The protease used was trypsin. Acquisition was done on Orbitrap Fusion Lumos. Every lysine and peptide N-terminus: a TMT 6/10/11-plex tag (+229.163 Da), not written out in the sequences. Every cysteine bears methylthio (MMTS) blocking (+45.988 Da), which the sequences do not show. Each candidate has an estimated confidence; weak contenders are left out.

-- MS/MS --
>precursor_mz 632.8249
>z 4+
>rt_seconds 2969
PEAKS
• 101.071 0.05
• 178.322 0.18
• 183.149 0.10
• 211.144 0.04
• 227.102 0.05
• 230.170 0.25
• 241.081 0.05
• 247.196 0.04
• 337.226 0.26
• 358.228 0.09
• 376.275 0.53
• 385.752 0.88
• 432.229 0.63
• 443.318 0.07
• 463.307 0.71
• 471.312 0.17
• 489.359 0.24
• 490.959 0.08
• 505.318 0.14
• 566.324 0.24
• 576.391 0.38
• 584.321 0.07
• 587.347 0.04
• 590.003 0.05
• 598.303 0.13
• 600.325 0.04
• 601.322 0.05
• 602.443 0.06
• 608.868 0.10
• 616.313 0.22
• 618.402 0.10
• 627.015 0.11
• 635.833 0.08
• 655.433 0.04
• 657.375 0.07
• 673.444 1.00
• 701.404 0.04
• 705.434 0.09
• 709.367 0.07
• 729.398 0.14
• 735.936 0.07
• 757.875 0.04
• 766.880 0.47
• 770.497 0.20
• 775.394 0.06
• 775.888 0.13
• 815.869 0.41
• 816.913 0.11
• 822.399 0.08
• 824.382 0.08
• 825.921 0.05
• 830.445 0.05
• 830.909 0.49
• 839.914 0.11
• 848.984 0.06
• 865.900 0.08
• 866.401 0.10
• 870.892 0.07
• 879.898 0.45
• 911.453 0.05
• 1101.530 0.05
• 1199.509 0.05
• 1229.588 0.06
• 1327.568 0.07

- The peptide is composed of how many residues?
  18 residues long.

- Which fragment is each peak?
  376.28 = y1, 463.31 = y2, 576.39 = y3, 673.44 = y4, 337.23 = y4 2+, 770.50 = y5, 385.75 = y5 2+, 432.23 = b2, 616.31 = b4, 729.40 = b5, 830.45 = b6, 601.32 = b9 2+, 815.87 = b12 2+, 879.90 = b13 2+, 655.43 = y4-H2O, 598.30 = b4-H2O, 635.83 = b10-H3PO4 2+, 709.37 = b11-H3PO4 2+, 766.88 = b12-H3PO4 2+, 830.91 = b13-H3PO4 2+, 870.89 = b13-H2O 2+, 701.40 = a5, 183.15 = int(PL-CO), 211.14 = int(PL), 101.07 = imm(Q), 230.17 = intact tag

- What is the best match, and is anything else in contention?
  SDPSLTSQRS(+79.97)FDQPPLSK, 85%; alternatively SDPSLTS(+79.97)QRSFDQPPLSK, 15%
The doubt is over which residue is modified.

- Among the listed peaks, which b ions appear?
  b2, b4, b5, b6, b9, b12 and b13.